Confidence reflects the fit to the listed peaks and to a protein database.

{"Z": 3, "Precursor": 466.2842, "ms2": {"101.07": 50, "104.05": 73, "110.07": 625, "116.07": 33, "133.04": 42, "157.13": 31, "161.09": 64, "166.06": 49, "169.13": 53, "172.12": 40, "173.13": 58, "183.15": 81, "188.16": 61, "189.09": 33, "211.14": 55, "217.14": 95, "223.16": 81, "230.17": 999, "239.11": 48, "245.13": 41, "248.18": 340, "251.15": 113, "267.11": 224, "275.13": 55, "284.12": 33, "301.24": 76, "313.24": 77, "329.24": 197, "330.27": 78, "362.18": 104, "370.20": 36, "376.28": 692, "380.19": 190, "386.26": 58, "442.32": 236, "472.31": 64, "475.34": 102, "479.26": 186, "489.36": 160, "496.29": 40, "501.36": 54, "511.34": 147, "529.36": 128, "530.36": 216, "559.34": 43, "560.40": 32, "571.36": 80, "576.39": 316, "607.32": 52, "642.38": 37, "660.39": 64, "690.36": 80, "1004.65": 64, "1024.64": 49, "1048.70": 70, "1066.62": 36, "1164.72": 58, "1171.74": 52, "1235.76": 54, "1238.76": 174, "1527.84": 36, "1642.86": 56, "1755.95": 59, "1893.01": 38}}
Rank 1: HEIVQTLSLK[TMT6plex]
Estimated confidence: 99%
Mods: a TMT 6/10/11-plex tag on K10
Chemical formula: C60[13C]4H110N15[15N]O18
Calculated monoisotopic mass: 1395.8289 Da
Error: +1.4 ppm
Backbone bonds with an ion: 7 of 9
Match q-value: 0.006
Protein match: Methanethiol oxidase (SELENBP1, Q13228)
Measured neutral mass: 1395.831 Da
Order not shown by the fragments: H1-E2, T6-L7
Fragment assignments: 230.17 (whole tag), 376.28 (y1), 110.07 (imm H), 576.39 (y3), 267.11 (b2), 380.19 (b3), 479.26 (b4), 489.36 (y2), 362.18 (b3-H2O), 690.36 (b6-H2O), 607.32 (b5), 101.07 (imm Q), 239.11 (a2)

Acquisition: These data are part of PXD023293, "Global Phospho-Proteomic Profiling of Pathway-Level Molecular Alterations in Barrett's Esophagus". The specimen is from Homo sapiens. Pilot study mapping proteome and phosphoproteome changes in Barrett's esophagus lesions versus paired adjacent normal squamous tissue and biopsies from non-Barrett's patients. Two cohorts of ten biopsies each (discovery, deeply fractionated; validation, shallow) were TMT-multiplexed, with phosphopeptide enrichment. Recorded for this sample: material: esophageal biopsy; multiplexed: Barrett's esophagus, paired adjacent normal and non-Barrett's control biopsies. The peptides come from proteins digested with trypsin. Data acquired on Q Exactive HF-X. Multiply charged fragments may be listed at their singly charged m/z, since the data were charge-deconvoluted.